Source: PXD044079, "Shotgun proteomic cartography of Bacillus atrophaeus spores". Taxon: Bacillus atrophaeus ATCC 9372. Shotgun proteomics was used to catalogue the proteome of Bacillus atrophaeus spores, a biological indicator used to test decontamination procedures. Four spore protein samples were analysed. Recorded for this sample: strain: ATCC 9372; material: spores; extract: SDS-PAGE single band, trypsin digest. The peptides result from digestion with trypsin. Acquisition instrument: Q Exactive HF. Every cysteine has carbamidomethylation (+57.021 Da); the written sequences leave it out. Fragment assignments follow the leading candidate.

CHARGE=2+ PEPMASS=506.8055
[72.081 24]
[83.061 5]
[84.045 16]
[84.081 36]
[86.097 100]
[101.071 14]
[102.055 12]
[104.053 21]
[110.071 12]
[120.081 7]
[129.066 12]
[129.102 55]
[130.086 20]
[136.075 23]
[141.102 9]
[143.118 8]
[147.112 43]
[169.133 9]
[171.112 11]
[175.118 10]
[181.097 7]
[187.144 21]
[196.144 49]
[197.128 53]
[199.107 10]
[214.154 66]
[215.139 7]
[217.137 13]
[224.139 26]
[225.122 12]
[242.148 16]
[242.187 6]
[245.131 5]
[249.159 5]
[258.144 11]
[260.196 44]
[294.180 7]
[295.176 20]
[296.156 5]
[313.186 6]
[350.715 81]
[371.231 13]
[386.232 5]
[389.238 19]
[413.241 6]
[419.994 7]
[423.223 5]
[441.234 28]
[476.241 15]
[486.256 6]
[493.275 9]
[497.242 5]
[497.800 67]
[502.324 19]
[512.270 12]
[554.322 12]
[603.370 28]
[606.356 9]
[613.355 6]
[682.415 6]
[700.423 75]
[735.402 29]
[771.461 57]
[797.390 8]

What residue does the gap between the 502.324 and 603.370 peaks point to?
gap=101.046; residue=threonine (T); residue mass=101.048

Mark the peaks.
Imm-E-H2O at 84.045, Imm-K-NH3 at 84.081, Imm-L/I at 86.097, a1 at 101.071, Imm-E at 102.055, y1-H2O at 129.102, y1-NH3 at 130.086, y1 at 147.112, int PT-CO at 171.112, int PT-H2O at 181.097, int TI-CO at 187.144, int TI-H2O at 197.128, int PT at 199.107, a2 at 214.154, int TI at 215.139, b2-H2O at 224.139, b2-NH3 at 225.122, b2 at 242.148, y2-H2O at 242.187, y2 at 260.196, b3-H2O at 295.176, b3-NH3 at 296.156, b3 at 313.186, y6^2 at 350.715, y3-H2O at 371.231, y7^2 at 386.232, y3 at 389.238, int PTIE at 441.234, b5-H2O at 493.275, parent-H2O^2 at 497.800, y4 at 502.324, y5 at 603.370, b6-H2O at 606.356, y6-H2O at 682.415, y6 at 700.423, b7-H2O at 735.402, y7 at 771.461

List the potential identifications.
1) QIAPTIELK	near certain

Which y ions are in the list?
y1, y2, y3, y4, y5, y6 and y7.

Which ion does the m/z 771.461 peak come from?
What appears at m/z 771.461 is y7, namely the last 7 residues (APTIELK), charge 1+.